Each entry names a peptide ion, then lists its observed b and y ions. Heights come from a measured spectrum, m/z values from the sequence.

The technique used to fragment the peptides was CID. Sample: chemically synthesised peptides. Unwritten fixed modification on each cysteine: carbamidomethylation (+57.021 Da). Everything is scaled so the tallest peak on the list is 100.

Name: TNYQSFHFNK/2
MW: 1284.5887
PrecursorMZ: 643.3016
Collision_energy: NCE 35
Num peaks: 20
216.098 25 b2
261.156 15 y2
379.161 22 b3
390.195 1 y6++
408.224 35 y3
454.225 2 y7++
507.220 7 b4
535.756 56 y8++
545.283 38 y4
570.249 1 b9++
592.778 24 y9++
594.252 5 b5
692.352 27 y5
741.320 4 b6
779.383 100 y6
878.379 38 b7
907.442 53 y7
1025.448 28 b8
1070.505 67 y8
1139.490 20 b9

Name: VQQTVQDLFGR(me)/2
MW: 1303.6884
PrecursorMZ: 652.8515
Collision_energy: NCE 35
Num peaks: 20
228.134 23 b2
246.156 16 y2
311.171 2 y5++
356.193 13 b3
393.224 28 y3
457.241 10 b4
506.309 14 y4
539.288 42 y9++
556.309 35 b5
603.317 13 y10++
621.336 33 y5
684.367 9 b6
749.394 100 y6
799.394 10 b7
848.462 29 y7
912.479 14 b8
949.510 55 y8
1059.547 25 b9
1077.569 95 y9
1116.568 8 b10

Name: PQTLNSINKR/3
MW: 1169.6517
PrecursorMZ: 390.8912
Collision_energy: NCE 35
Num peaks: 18
175.119 4 y1
209.132 2 y3++
226.119 11 b2
265.674 2 y4++
303.214 3 y2
309.190 5 y5++
327.166 3 b3
366.212 4 y6++
417.257 30 y3
422.754 6 y7++
440.250 3 b4
473.277 100 y8++
530.341 6 y4
537.307 18 y9++
554.293 3 b5
617.373 5 y5
641.325 4 b6
731.416 4 y6